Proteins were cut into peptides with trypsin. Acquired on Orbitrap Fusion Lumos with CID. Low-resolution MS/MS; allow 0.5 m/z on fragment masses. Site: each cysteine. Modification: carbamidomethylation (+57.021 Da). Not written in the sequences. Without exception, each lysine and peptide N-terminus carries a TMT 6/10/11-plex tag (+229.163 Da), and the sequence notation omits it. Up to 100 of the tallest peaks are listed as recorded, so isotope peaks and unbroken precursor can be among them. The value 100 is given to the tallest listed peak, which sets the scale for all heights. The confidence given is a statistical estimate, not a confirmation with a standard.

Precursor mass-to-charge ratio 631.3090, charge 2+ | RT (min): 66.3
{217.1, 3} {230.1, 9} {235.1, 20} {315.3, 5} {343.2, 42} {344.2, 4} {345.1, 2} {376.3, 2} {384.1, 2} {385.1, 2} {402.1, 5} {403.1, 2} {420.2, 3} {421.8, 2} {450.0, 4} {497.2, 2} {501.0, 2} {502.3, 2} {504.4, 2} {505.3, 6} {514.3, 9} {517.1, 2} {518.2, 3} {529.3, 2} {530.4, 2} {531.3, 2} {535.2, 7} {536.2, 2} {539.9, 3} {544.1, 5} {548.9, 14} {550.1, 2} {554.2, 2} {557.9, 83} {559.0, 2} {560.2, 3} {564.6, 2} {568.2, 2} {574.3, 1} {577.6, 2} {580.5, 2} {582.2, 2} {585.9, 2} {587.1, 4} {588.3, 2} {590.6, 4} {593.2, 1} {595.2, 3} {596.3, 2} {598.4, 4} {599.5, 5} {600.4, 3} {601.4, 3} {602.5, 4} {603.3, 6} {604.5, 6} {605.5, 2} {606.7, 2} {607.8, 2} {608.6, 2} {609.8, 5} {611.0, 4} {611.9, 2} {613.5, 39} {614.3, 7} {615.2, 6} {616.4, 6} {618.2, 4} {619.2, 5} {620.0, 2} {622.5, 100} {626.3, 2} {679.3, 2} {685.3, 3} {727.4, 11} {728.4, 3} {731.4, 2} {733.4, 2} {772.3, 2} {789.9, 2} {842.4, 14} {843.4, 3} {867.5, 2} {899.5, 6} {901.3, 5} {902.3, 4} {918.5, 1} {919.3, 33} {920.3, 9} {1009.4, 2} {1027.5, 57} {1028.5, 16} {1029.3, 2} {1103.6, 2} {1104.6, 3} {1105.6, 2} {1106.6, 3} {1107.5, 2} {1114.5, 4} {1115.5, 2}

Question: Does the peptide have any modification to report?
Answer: No, there is none to report.

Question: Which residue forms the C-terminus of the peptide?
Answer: It is glutamate (E).

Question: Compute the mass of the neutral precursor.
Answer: First m/z − 1.00728, then × 2: 1260.603 Da.

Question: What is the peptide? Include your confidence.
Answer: LPGETDGQSE [very high, 99%]

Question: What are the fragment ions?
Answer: 622.5 (precursor-H2O^2), 1027.5 (b8), 343.2 (b1), 919.3 (y9), 235.1 (y2), 1028.5 (b8 13C), 842.4 (b6), 727.4 (b5), 920.3 (y9 13C), 535.2 (y5), 899.5 (b7), 315.3 (a1), 402.1 (y4-H2O), 901.3 (y9-H2O), 619.2 (y6-NH3), 598.4 (a4), 618.2 (y6-H2O), 1114.5 (b9), 518.2 (y5-NH3), 728.4 (b5 13C), 843.4 (b6 13C), 420.2 (y4), 217.1 (y2-H2O), 517.1 (y5-H2O), 536.2 (y5 13C), 1115.5 (b9 13C), 620.0 (y6-NH3 13C)